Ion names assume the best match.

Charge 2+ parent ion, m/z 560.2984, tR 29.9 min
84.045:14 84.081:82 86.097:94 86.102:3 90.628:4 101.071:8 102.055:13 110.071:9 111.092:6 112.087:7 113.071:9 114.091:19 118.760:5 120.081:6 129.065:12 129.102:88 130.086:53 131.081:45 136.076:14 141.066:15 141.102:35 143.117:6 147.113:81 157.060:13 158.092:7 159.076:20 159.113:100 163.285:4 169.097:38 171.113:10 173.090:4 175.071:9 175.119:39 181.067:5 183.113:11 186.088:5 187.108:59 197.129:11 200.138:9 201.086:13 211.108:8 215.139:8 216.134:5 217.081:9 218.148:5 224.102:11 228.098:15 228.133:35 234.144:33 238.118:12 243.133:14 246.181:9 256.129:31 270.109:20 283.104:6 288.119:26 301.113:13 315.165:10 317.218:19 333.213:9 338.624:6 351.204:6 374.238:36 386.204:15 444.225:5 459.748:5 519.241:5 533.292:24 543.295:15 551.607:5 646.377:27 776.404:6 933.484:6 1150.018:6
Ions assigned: imm(E-H2O) (84.05), imm(K-NH3) (84.08), imm(L/I) (86.10), imm(E) (102.06), y1-H2O (129.10), y1-NH3 (130.09), y1 (147.11), a2 (159.11), b2-H2O (169.10), b2 (187.11), y2 (246.18), b3-H2O (256.13), internal-SAE-H2O (270.11), internal-SAE (288.12), y3 (317.22), y5 (533.29), y6 (646.38), y9 (933.48)
Putative peptide: VSSAELSEAVK - firm
Chemical formula: C47H82N12O19
Calculated mass: 1118.5819 Da
Mass error: +0.3 ppm
Explained intensity: 54%
Organism: Priestia megaterium
Measured neutral mass: 1118.582 Da

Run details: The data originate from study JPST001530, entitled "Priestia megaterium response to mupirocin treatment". Sample: Priestia megaterium NBRC 15308 = ATCC 14581. Experimental condition: strain: NBRC 15308 (ATCC 14581). Cleaved with trypsin. Data acquired on Q Exactive.